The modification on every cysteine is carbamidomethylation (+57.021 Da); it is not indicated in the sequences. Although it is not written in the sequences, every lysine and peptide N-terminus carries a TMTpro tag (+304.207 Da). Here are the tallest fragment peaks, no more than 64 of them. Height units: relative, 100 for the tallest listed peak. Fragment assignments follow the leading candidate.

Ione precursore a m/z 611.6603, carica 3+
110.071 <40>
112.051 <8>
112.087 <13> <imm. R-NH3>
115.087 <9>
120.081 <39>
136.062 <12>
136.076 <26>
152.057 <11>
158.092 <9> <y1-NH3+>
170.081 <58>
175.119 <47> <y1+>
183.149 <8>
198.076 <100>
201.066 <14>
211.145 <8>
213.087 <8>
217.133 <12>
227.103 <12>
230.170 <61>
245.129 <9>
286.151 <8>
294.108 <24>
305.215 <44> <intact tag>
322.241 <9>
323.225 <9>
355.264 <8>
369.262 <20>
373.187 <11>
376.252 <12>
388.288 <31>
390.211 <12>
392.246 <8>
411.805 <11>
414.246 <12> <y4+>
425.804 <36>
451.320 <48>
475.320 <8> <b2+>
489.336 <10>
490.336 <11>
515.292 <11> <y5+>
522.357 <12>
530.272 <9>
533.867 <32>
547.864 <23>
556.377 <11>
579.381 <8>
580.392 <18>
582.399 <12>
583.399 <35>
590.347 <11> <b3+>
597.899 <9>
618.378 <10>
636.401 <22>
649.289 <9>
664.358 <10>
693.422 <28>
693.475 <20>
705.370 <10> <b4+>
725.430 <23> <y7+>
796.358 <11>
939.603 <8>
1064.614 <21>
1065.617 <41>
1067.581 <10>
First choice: GLDDSTGGTPLTPAAR [90%]
PTMs: only the fixed ones; Formula: C71[13C]7H130N20[15N]2O28; Calculated mass: 1831.9600 Da; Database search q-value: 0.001; Organism: Homo sapiens; Observed mass: 1831.959 Da; Order taken from the database: G1-L2, S5-T9, P10-L11, P13-A15

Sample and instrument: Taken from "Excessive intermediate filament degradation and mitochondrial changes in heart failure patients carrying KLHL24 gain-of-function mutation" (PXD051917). Sample organism: Homo sapiens. The protease here was trypsin. Mass spectrometer Orbitrap Exploris 480, fragmentation HCD.